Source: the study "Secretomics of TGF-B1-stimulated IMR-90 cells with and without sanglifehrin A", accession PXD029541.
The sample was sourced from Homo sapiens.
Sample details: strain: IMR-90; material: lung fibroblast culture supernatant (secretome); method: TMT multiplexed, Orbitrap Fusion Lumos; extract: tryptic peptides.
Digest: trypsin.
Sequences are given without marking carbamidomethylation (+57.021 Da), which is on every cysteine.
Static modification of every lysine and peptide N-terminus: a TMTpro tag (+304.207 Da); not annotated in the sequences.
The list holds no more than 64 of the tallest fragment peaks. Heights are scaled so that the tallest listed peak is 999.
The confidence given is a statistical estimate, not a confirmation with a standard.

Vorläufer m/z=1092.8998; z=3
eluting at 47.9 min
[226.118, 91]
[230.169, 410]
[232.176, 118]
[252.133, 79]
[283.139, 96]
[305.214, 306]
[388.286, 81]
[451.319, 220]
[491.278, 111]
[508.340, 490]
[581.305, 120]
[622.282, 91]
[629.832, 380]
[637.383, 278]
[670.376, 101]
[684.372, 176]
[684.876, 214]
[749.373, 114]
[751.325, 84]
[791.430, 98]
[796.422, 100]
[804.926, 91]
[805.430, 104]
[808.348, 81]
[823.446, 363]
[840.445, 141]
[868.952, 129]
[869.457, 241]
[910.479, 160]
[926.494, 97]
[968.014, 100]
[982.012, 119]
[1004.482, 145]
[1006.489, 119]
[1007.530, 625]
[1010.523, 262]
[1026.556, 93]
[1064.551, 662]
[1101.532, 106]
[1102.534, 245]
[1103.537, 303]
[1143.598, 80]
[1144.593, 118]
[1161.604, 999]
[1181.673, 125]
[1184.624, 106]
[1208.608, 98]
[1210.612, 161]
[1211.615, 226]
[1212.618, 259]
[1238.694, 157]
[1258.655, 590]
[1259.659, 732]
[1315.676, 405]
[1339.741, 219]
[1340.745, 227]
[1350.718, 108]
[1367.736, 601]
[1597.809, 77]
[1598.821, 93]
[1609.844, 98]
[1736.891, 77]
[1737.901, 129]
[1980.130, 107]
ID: GESGNKGEPGSAGPQGPPGPSGEEGK, very high, 99%
Molecular formula: C120[13C]21H225N33[15N]6O49; Share of listed intensity explained: 71%; Protein's organism: Homo sapiens; Order not fixed by the main ion series: G1-E2, S3-N5, P9-S11, P14-Q15, G22-E23
Peak labels:
- 451.319: y1 +K
- 508.340: y2 +G
- 637.383: y3 +E
- 823.446: y5 +GE
- 910.479: y6 +S
- 1007.530: y7 +P
- 1064.551: y8 +G
- 1161.604: y9 +P
- 581.305: y9++
- 1258.655: y10 +P
- 629.832: y10++
- 1315.676: y11 +G
- 1597.809: y14 +GPQ
- 491.278: b2 +GE
- 749.373: b5 +SGN
- 1181.673: b6 +K
- 1238.694: b7 +G
- 1367.736: b8 +E
- 684.372: b8++
- 804.926: b11++ +PGS
- 840.445: b12++ +A
- 1736.891: b13 +G
- 868.952: b13++
- 805.430: y5-H2O
- 1143.598: y9-H2O
- 1350.718: b8-NH3
- 1339.741: a8
- 226.118: internal PQ
- 252.133: internal GPP
- 283.139: internal GPQ
- 305.214: intact tag
- 684.876: b8++ 13C
- 869.457: b13++ 13C
- 1259.659: y10 13C
- 1340.745: a8 13C
- 1598.821: y14 13C
- 1737.901: b13 13C